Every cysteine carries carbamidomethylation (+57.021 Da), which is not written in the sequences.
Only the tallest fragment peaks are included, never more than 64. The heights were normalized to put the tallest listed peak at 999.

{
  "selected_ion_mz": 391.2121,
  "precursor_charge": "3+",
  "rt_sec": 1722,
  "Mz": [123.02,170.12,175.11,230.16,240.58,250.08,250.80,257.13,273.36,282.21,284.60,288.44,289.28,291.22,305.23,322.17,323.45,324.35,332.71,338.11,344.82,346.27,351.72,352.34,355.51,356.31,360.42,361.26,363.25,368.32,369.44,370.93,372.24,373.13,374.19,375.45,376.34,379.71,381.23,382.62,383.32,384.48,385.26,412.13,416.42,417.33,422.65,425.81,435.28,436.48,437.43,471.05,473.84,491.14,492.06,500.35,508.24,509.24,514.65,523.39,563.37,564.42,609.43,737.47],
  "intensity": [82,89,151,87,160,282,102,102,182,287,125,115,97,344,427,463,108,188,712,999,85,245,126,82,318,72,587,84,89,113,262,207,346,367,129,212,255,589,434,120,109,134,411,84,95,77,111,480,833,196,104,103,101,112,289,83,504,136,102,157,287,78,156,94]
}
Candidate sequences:
1. AHDAITQLFR (confidence 99%)
Modified residues: none
Theoretical neutral mass: 1170.6146 Da
Taxon: Trypanosoma brucei
Order not shown by the fragments: A1-I5
Identified fragments: {"175.11": "y(1)", "322.17": "y(2)", "435.28": "y(3)", "563.37": "y(4)", "332.71": "y(5)++", "508.24": "b(5)", "609.43": "b(6)", "305.23": "b(6)++", "737.47": "b(7)", "369.44": "b(7)++", "425.81": "b(8)++", "385.26": "precursor-H2O+++", "436.48": "y(3) iso1", "509.24": "b(5) iso1", "564.42": "y(4) iso1"}

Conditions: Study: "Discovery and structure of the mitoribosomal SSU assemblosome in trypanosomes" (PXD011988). Organism: Trypanosoma brucei brucei TREU927. Sample details: strain: TREU927; material: affinity-purified mitoribosomal small subunit assembly intermediate. The protease used was trypsin. The peptides were measured on LTQ Orbitrap Elite. The fragment scans are low resolution (about ±0.5 m/z).